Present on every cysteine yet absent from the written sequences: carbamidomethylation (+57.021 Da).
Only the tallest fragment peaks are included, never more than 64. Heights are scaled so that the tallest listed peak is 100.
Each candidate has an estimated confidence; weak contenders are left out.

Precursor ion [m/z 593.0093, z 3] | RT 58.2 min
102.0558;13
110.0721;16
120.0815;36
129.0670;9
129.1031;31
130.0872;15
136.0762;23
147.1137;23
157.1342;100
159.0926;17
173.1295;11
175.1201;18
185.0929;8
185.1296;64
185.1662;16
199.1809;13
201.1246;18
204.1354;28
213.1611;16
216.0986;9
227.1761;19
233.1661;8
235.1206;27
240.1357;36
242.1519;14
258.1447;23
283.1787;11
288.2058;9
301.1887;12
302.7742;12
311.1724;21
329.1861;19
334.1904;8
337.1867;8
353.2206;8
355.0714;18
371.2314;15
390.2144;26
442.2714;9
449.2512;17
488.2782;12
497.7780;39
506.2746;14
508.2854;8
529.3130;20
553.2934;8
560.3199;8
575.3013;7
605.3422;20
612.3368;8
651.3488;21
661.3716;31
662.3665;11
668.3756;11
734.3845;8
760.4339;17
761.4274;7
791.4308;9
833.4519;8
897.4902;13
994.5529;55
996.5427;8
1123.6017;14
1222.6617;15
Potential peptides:
#1 LAGSIIVEPHVTAVWGK (99%)
Modifications: none | Precursor error: +7.1 ppm | Observed mass: 1776.006 Da | Cleavage: one end was not made by the enzyme | Residues the ladder does not order: L1-A2, A13-V14
Annotation: a2 157.13, b2 185.13, y9 994.55, y9^2 497.78, GSI-H2O internal 240.14, y1-H2O 129.10, y6 661.37, y2 204.14, PH internal 235.12, y3 390.21, y1 147.11, GSI internal 258.14, b4-H2O 311.17, PHVTAV internal 605.34, II internal 227.18, b4 329.19, SI internal 201.12, y8^2 449.25, y7 760.43, imm. W 159.09, IV-CO internal 185.17, imm. H 110.07, IV internal 213.16, y1-NH3 130.09, GSII internal 371.23, y11 1222.66, PHVTA internal 506.27, y10 1123.60, b3 242.15, II-CO internal 199.18, imm. E 102.06, y8 897.49, a4 301.19, y12^2 668.38, SI-CO internal 173.13, AGS internal 216.10, b5 442.27, AG internal 129.07, y5 560.32, y10-H2O^2 553.29, PHV internal 334.19

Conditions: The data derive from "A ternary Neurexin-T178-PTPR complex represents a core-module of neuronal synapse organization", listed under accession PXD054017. The study covers Mus musculus and Rattus norvegicus. Digestion enzyme: trypsin. Spectra were acquired by HCD fragmentation.